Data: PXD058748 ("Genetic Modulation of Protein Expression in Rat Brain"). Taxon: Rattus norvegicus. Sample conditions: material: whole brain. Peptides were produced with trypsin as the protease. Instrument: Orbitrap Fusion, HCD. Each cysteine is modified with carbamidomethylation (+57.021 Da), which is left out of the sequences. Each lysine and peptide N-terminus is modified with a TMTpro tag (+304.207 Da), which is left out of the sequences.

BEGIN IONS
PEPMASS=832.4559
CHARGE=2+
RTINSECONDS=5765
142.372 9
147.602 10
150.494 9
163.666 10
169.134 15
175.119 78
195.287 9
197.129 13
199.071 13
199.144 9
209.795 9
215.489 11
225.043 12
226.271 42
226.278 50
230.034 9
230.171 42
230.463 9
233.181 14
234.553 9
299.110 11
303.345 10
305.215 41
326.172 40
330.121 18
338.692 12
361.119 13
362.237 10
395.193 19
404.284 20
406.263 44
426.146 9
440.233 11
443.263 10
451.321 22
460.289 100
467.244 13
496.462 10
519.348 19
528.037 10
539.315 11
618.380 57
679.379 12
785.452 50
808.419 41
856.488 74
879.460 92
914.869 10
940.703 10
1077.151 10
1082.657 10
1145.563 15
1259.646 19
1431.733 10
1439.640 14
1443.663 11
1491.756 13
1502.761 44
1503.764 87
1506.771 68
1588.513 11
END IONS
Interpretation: TLCEAPVESVVR
How sure: firm, 99%
Modifications: only the fixed ones; Precursor mass error: +2.2 ppm; Share of listed intensity explained: 42%; Bond coverage: 7 of 11; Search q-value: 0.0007; Source protein: Aspartate--tRNA ligase, mitochondrial (Dars2, Q3KRD0); Organism: Rattus norvegicus; Precursor neutral mass: 1662.897 Da; Order not fixed by the main ion series: P6-E8, S9-V11
Assignments:
mz,ion
175.119,y1
460.289,y4
785.452,y7
856.488,y8
1145.563,y10
406.263,b1
519.348,b2
679.379,b3
808.419,b4
879.460,b5
443.263,y4-NH3
326.172,internal PVE
361.119,internal CEA
305.215,tag ion